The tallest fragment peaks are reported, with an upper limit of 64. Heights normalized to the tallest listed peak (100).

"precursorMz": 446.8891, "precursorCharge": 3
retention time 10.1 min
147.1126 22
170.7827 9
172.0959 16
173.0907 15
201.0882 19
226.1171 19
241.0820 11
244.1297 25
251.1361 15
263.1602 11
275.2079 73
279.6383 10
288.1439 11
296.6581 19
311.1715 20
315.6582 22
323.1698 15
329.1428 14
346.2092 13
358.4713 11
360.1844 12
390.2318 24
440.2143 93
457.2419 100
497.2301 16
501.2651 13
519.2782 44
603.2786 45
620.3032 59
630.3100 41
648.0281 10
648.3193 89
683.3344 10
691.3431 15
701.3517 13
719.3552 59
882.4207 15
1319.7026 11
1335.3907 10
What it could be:
* KAEQYAEEDKK (99%)
Elemental formula: C57H91N15O22
Calculated mass: 1337.6463 Da
Explained intensity: 82%
Bonds covered: 7 of 10
Measured neutral mass: 1337.645 Da
Explained peaks:
147.1126 22 y1
170.7827 9 none
172.0959 16 none
173.0907 15 internal-AE-CO
201.0882 19 internal-AE
226.1171 19 none
241.0820 11 none
244.1297 25 internal-DK
251.1361 15 y4-H2O++
263.1602 11 none
275.2079 73 y2
279.6383 10 none
288.1439 11 none
296.6581 19 none
311.1715 20 b3-H2O
315.6582 22 y5-H2O++
323.1698 15 none
329.1428 14 internal-AEQ
346.2092 13 none
358.4713 11 none
360.1844 12 y6++
390.2318 24 y3
440.2143 93 b4-NH3
457.2419 100 b4
497.2301 16 y8-NH3++
501.2651 13 y4-H2O
519.2782 44 y4
603.2786 45 b5-NH3
620.3032 59 b5
630.3100 41 y5-H2O
648.0281 10 none
648.3193 89 y5
683.3344 10 none
691.3431 15 b6
701.3517 13 y6-H2O
719.3552 59 y6
882.4207 15 y7
1319.7026 11 none
1335.3907 10 none

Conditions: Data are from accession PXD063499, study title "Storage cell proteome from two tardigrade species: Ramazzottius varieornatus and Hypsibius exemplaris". The study covers Ramazzottius varieornatus and Hypsibius exemplaris. Recorded for this sample: material: storage cells; treatment: starved 48 h. enzyme=trypsin. Setup: Orbitrap Exploris 480, HCD.